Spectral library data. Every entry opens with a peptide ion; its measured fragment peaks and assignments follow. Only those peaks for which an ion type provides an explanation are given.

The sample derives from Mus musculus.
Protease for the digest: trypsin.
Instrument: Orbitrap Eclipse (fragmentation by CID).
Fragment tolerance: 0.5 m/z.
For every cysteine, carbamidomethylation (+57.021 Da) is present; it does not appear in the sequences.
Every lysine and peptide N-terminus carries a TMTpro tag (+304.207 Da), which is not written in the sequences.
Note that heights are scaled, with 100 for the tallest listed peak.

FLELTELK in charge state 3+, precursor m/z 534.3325
282.77 (3) "y2 2+";
347.28 (4) "y3 2+";
397.98 (5) "y4 2+";
404.61 (8) "b4 2+";
445.93 (24) "b5-H2O 2+ or y5-NH3 2+";
451.35 (83) "y1";
510.48 (100) "b6-H2O 2+";
519.57 (40) "b6 2+";
564.50 (44) "y2";
693.42 (6) "y3";
694.45 (7) "b3";
807.47 (8) "b4";
808.54 (3) "b4 isotope";
908.61 (4) "b5";
1037.61 (11) "b6";
1038.68 (2) "b6 isotope"
Probability correct: 0.99

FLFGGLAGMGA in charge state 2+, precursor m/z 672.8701
317.18 (12) "y4-H2O";
335.13 (22) "y4";
576.15 (9) "y7";
663.83 (77) "precursor-H2O 2+";
826.46 (26) "b5";
893.56 (14) "y10";
939.45 (38) "b6";
1010.57 (100) "b7";
1067.72 (84) "b8"
Probability correct: 0.99

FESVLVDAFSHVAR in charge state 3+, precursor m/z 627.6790
246.14 (6) "y2";
328.28 (7) "y3-NH3";
394.26 (14) "y7 2+";
440.94 (34) "b5 2+";
482.40 (21) "y4";
490.46 (25) "b6 2+";
501.39 (20) "y9 2+";
557.83 (20) "y10 2+";
569.16 (78) "y5";
581.41 (8) "b2";
583.43 (15) "b8 2+";
607.44 (6) "y11 2+";
650.39 (18) "b3-H2O";
668.35 (21) "b3";
716.24 (64) "y6";
717.18 (10) "y6 isotope";
749.39 (11) "b4-H2O";
759.95 (6) "b11-H2O 2+";
767.45 (100) "b4";
768.42 (8) "b4 isotope";
768.95 (9) "b11 2+";
787.40 (28) "y7";
818.44 (15) "b12 2+";
854.01 (28) "b13 2+";
880.59 (73) "b5";
884.51 (6) "y8-H2O";
902.50 (99) "y8";
903.50 (7) "y8 isotope";
979.59 (8) "b6";
1001.54 (38) "y9";
1094.58 (13) "b7";
1114.62 (9) "y10"
Probability correct: 0.99